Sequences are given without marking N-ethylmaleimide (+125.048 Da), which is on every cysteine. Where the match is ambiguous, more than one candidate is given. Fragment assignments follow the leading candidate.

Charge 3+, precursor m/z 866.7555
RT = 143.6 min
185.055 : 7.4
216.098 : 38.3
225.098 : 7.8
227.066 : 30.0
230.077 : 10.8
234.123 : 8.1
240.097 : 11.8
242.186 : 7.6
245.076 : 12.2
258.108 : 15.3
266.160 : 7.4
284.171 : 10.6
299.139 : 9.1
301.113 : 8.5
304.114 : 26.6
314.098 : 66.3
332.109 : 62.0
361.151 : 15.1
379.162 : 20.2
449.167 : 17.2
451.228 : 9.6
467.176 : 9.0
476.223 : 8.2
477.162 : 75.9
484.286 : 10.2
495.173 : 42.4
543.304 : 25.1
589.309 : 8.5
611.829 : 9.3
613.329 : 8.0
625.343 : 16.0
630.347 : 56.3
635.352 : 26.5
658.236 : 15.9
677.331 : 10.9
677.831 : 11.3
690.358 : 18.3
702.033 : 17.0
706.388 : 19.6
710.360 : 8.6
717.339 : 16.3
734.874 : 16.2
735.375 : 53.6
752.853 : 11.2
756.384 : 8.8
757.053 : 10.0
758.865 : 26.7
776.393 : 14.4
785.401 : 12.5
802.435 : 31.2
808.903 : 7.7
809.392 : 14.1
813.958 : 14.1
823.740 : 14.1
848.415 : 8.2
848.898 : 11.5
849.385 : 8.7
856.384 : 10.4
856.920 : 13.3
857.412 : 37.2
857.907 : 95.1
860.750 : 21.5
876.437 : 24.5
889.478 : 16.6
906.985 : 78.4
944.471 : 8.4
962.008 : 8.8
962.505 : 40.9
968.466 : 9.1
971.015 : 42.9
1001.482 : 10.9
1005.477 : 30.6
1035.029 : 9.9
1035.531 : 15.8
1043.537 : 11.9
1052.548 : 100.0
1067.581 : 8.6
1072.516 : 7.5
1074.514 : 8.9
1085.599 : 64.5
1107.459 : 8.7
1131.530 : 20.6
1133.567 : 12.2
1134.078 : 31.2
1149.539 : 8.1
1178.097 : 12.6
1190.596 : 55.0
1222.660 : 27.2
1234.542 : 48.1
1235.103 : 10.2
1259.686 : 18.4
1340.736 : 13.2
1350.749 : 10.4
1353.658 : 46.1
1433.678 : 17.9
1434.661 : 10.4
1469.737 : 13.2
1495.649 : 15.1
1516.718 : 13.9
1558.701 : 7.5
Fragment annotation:
284.171 → y2 +HK
484.286 → y4 +LS
613.329 → y5 +E
776.393 → y6 +Y
889.478 → y7 +L
1085.599 → y9 +PV
543.304 → y9++
1222.660 → y10 +H
611.829 → y10++
1350.749 → y11 +K
813.958 → y13++ +YI
906.985 → y15++ +GE
971.015 → y16++ +Q
1052.548 → y17++ +Y
1134.078 → y18++ +Y
756.384 → y18+++
785.401 → y19+++ +S
1235.103 → y20++ +D
823.740 → y20+++
245.076 → b2 +[Acetyl]-SD
332.109 → b3 +S
495.173 → b4 +Y
658.236 → b5 +Y
266.160 → y2-H2O
1067.581 → y9-H2O
962.008 → y16-H2O++
962.505 → y16-NH3++
1043.537 → y17-H2O++
227.066 → b2-H2O
314.098 → b3-H2O
477.162 → b4-H2O
1495.649 → b12-H2O
1149.539 → b19-NH3++
304.114 → a3
467.176 → a4
860.750 → precursor-H2O+++
225.098 → internal-SH
242.186 → internal-IK
Top hit: [Acetyl]-SDSYYQGEYIKHPVLYELSHK
How sure: confident
Next best: none found
Molecular formula: C120H172N28O37
Precursor mass error: +0.3 ppm
Explained intensity: 46%
Protein match: Serine/threonine-protein kinase N (Pkn, A1Z7T0)

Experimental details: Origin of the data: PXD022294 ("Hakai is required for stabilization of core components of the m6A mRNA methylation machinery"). Organism: Drosophila melanogaster. The sample: strain: S2R+; material: cells; genotype: control knockdown (lacZ dsRNA). Peptides were generated by digestion with trypsin. Recorded with HCD fragmentation (instrument: Q Exactive Plus).